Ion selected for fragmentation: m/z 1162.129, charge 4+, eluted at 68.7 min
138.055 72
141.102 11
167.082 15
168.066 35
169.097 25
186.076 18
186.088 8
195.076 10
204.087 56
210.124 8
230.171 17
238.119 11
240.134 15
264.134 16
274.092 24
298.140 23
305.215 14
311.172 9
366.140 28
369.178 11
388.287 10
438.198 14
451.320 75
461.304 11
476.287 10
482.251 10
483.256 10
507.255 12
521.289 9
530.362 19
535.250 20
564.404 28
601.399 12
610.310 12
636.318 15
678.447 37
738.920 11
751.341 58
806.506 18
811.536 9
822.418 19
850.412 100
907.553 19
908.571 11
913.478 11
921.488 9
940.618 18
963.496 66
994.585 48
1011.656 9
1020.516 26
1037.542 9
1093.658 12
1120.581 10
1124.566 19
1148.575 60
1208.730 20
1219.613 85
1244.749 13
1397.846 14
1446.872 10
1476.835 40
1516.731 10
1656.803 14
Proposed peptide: [TMTpro]-TDDDVIGQAPAEAS[Phospho]PPPIAPK[TMTpro]PVTIPASQVSTQNLK[TMTpro], very high, 99%
Mods: a TMTpro tag on the N-terminus, phosphorylation on S14, a TMTpro tag on K21 and a TMTpro tag on K36; Elemental formula: C184[13C]21H338N45[15N]6O67P; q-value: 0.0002; Protein: Cordon-bleu protein-like 1 (COBLL1, Q53SF7); Location: 934-969; Species: Homo sapiens; Residues whose order the peaks leave open: T1-D2, P10-P15, P16-A19, P20-I25, P26-Q29
Fragment ions:
850.412  b5
1219.613  b9
451.320  y1
963.496  b6
1148.575  b8
751.341  b4
994.585  y6
1476.835  y11
678.447  y3
564.404  y2
1020.516  b7
169.097  int(AP)
298.140  int(PAE)
1208.730  y17²⁺
907.553  y5
530.362  int(PK[TMTpro])
822.418  a5
806.506  y4
940.618  int(PK[TMTpro]PVTI)
636.318  b3
240.134  int(APA)
1397.846  y21²⁺
1656.803  b14-H3PO4
305.215  cleaved tag
1093.658  y7
601.399  int(APK[TMTpro])
738.920  y11²⁺
141.102  int(AP-CO)
369.178  int(APAE)
483.256  int(PASQV)
476.287  int(PPPIA)
1120.581  a8
521.289  b2
811.536  int(PIAPK[TMTpro])
186.088  int(GQ)

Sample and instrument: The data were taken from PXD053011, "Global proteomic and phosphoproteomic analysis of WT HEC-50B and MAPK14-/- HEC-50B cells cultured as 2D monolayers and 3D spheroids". The sample derives from Homo sapiens. Experimental condition: strain: HEC-50B; material: cells; time: 12 days culture; extract: phosphopeptides (Fe-NTA enrichment); mixed conditions: wild type and MAPK14 knockout, 2D monolayer and 3D spheroid; fraction: 3. The proteins were cleaved with trypsin. Instrument: Orbitrap Exploris 480 (fragmentation by HCD).